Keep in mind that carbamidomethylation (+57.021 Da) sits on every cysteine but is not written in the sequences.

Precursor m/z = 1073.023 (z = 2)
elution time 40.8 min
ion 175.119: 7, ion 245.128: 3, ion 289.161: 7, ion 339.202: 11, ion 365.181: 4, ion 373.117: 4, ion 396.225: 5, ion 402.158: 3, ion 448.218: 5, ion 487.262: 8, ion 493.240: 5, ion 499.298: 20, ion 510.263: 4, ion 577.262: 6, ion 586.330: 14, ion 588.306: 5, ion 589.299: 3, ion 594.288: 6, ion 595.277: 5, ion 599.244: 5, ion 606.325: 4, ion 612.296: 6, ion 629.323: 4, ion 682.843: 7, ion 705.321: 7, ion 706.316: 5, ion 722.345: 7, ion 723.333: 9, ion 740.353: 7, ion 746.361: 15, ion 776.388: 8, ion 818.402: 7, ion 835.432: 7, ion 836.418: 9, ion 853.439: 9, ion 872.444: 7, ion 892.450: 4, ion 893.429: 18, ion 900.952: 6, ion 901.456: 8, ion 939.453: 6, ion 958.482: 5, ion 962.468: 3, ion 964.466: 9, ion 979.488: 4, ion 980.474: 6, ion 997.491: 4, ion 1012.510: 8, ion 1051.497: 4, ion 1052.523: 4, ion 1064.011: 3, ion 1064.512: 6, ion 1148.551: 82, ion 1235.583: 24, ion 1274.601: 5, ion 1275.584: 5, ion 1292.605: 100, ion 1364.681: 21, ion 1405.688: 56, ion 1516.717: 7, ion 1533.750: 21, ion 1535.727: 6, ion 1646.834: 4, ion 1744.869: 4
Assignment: TENGPLQLGSPSAFCSPINR
Est. probability: 99%
Modifications: only the fixed ones
Molecular formula: C91H145N27O31S
Monoisotopic mass: 2144.0321 Da
Intensity explained: 78%
Cleavages seen: 16 of 19
Protein match: SUEL-type lectin domain-containing protein (NEZAVI_LOCUS14679, A0A9P0HSF6)
Observed mass: 2144.031 Da
Residues whose order the peaks leave open: T1-N3, P17-I18
Explained peaks:
ion 175.119: 7 = y1, ion 245.128: 3 = unassigned, ion 289.161: 7 = y2, ion 339.202: 11 = int(PLQ), ion 365.181: 4 = unassigned, ion 373.117: 4 = unassigned, ion 396.225: 5 = int(GPLQ), ion 402.158: 3 = b4, ion 448.218: 5 = unassigned, ion 487.262: 8 = unassigned, ion 493.240: 5 = unassigned, ion 499.298: 20 = y4, ion 510.263: 4 = unassigned, ion 577.262: 6 = unassigned, ion 586.330: 14 = y5, ion 588.306: 5 = unassigned, ion 589.299: 3 = unassigned, ion 594.288: 6 = b6-H2O, ion 595.277: 5 = b6-NH3, ion 599.244: 5 = unassigned, ion 606.325: 4 = unassigned, ion 612.296: 6 = b6, ion 629.323: 4 = unassigned, ion 682.843: 7 = unassigned, ion 705.321: 7 = unassigned, ion 706.316: 5 = unassigned, ion 722.345: 7 = b7-H2O, ion 723.333: 9 = b7-NH3, ion 740.353: 7 = b7, ion 746.361: 15 = y6, ion 776.388: 8 = unassigned, ion 818.402: 7 = unassigned, ion 835.432: 7 = b8-H2O, ion 836.418: 9 = b8-NH3, ion 853.439: 9 = b8, ion 872.444: 7 = y16^2, ion 892.450: 4 = b9-H2O, ion 893.429: 18 = y7, ion 900.952: 6 = y17^2, ion 901.456: 8 = y17^2 13C, ion 939.453: 6 = unassigned, ion 958.482: 5 = unassigned, ion 962.468: 3 = unassigned, ion 964.466: 9 = y8, ion 979.488: 4 = b10-H2O, ion 980.474: 6 = b10-NH3, ion 997.491: 4 = b10, ion 1012.510: 8 = unassigned, ion 1051.497: 4 = y9, ion 1052.523: 4 = unassigned, ion 1064.011: 3 = precursor-H2O^2, ion 1064.512: 6 = precursor-NH3^2, ion 1148.551: 82 = y10, ion 1235.583: 24 = y11, ion 1274.601: 5 = y12-H2O, ion 1275.584: 5 = y12-NH3, ion 1292.605: 100 = y12, ion 1364.681: 21 = unassigned, ion 1405.688: 56 = y13, ion 1516.717: 7 = y14-NH3, ion 1533.750: 21 = y14, ion 1535.727: 6 = unassigned, ion 1646.834: 4 = y15, ion 1744.869: 4 = unassigned

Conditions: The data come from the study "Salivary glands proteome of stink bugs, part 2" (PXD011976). Organism: Nezara viridula. Experimental condition: material: salivary glands; sex and stage: mature female; extract: soluble protein extract, trypsin digest. enzyme=trypsin. Spectra were acquired on Q Exactive Plus.